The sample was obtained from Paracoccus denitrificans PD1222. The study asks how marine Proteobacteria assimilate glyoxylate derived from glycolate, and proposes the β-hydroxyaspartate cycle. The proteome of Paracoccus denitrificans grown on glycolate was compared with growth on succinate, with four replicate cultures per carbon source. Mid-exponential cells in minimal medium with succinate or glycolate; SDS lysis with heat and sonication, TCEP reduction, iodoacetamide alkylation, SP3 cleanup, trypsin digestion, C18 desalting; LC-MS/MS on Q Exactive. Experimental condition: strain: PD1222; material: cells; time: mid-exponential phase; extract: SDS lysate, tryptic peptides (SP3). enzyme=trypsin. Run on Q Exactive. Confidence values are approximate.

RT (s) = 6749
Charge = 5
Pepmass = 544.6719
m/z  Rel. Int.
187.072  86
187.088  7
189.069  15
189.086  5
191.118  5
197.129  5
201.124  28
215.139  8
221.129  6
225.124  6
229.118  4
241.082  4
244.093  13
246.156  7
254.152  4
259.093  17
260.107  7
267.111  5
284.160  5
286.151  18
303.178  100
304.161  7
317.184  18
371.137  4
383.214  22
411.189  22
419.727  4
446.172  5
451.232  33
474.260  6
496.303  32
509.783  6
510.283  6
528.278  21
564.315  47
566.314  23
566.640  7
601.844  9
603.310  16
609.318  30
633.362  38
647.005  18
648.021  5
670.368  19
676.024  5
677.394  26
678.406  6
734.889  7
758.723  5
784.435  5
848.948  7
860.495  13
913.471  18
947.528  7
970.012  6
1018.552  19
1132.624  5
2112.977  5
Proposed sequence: GEGMAFTSLEEVEHALASGAVHLHAR (prob. 0.99)
Mods: none | Calculated monoisotopic mass: 2718.3184 Da | Precursor mass error: +1.7 ppm | Explained intensity: 62% | Bonds covered: 19 of 25 | From protein: DNA-directed RNA polymerase subunit beta' (rpoC, A1B017) | Protein positions: 525-550 | Taxon: Paracoccus denitrificans | Neutral mass: 2718.323 Da | Order not fixed by the main ion series: G1-E2, M4-A5, F6-T7, G19-V21, A25-R26
Marked peaks:
- y2, 246.156
- y3, 383.214
- y4, 496.303
- y5, 633.362
- y5 2+, 317.184
- y8, 860.495
- y9, 947.528
- y9 2+, 474.260
- y10, 1018.552
- y10 2+, 509.783
- y11 2+, 566.314
- y12 2+, 601.844
- y13 2+, 670.368
- y14 2+, 734.889
- y15 2+, 784.435
- y16 2+, 848.948
- y17 2+, 913.471
- y17 3+, 609.318
- y18 2+, 970.012
- y18 3+, 647.005
- y19 3+, 676.024
- y21 3+, 758.723
- b2, 187.072
- b3, 244.093
- b5, 446.172
- internal GM, 189.069
- internal TS, 189.086
- internal SL, 201.124
- internal EV, 229.118
- internal EE-H2O, 241.082
- internal EE, 259.093
- internal GMA, 260.107
- internal EH, 267.111
- internal EHAL, 451.232
- y10 2+ isotope, 510.283